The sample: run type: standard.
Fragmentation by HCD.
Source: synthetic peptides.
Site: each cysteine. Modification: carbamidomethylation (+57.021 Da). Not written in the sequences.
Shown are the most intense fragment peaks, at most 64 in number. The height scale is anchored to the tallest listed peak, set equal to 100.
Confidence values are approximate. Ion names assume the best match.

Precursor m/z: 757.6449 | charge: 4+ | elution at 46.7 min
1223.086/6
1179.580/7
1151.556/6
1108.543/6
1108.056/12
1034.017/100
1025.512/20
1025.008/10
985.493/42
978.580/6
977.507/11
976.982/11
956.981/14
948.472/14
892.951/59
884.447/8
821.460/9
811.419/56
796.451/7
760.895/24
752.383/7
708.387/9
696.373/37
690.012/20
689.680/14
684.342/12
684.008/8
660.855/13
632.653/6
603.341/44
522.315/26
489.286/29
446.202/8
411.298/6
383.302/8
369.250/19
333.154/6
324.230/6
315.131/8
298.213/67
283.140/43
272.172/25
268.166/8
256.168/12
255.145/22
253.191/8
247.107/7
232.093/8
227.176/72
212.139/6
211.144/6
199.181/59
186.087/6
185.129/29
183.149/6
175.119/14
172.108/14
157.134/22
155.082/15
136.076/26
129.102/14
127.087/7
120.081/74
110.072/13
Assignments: y1 175.119 | y2 272.172 | y4 522.315 | y7 821.460 | y8²⁺ 489.286 | y10²⁺ 603.341 | y11²⁺ 660.855 | y12²⁺ 696.373 | y13²⁺ 760.895 | y14²⁺ 811.419 | y15²⁺ 892.951 | y16²⁺ 956.981 | y17²⁺ 985.493 | y18²⁺ 1034.017 | y18³⁺ 689.680 | y21²⁺ 1179.580 | y22²⁺ 1223.086 | b2 227.176 | b3 298.213 | b4 411.298 | y2-NH3 255.145 | y13-NH3²⁺ 752.383 | y16-NH3²⁺ 948.472 | y17-NH3²⁺ 976.982 | y18-H2O²⁺ 1025.008 | y18-NH3²⁺ 1025.512 | b9-H2O 796.451 | a2 199.181 | a4 383.302 | internal PG-CO 127.087 | internal PG 155.082 | internal LA-CO 157.134 | internal LP-CO 183.149 | internal LA 185.129 | internal GQ 186.087 | internal LP 211.144 | internal SGS 232.093 | internal ALA 256.168 | internal PGQ 283.140 | internal LALA 369.250 | internal PGQY 446.202 | imm H 110.072 | imm F 120.081 | imm Y 136.076 | y18³⁺ 13C 690.012
Rank 1: LLALATSGSFPGQYTEADLDRIGEHLPR
Estimated probability: 99%
Lower-ranked matches: none found
Elemental formula: C134H211N37O43; Theoretical neutral mass: 3026.5461 Da; Share of listed intensity explained: 88%; Backbone bonds with an ion: 19 of 27; Neutral mass: 3026.550 Da